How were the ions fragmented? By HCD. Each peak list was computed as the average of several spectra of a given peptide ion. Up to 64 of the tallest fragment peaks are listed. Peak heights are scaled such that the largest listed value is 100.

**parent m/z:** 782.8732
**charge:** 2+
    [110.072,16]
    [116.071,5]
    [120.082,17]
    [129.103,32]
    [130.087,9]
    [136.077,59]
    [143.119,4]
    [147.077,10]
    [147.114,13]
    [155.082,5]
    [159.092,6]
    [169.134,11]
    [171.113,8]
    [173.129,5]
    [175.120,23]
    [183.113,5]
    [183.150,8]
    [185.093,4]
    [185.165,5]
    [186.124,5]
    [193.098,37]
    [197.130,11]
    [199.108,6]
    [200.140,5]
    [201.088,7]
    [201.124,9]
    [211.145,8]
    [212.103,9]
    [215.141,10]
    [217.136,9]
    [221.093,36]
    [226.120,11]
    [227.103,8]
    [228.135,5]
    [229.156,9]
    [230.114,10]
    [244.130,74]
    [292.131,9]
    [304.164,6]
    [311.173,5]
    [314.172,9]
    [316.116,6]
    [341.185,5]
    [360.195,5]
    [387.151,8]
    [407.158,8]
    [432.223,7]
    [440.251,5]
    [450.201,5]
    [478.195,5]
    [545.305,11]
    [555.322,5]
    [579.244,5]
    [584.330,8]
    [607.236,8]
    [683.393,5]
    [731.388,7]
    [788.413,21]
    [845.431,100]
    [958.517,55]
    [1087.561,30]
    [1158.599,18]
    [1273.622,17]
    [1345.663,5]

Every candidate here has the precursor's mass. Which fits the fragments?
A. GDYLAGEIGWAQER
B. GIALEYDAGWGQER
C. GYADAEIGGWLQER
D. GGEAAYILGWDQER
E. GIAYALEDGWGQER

Which one? C, GYADAEIGGWLQER.

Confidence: 0.99
Fragment assignments:
| m/z | ion |
|---|---|
| 136.077 | immonium Y |
| 143.119 | internal IG-CO |
| 159.092 | immonium W |
| 171.113 | internal IG |
| 175.120 | y1 |
| 193.098 | a2 |
| 201.088 | internal AE |
| 221.093 | b2 |
| 228.135 | internal IGG |
| 292.131 | b3 |
| 304.164 | y2 |
| 314.172 | internal AEI |
| 316.116 | internal DAE |
| 387.151 | internal ADAE |
| 407.158 | b4 |
| 432.223 | y3 |
| 450.201 | a5 |
| 478.195 | b5 |
| 545.305 | y4 |
| 579.244 | a6 |
| 607.236 | b6 |
| 731.388 | y5 |
| 788.413 | y6 |
| 845.431 | y7 |
| 958.517 | y8 |
| 1087.561 | y9 |
| 1158.599 | y10 |
| 1273.622 | y11 |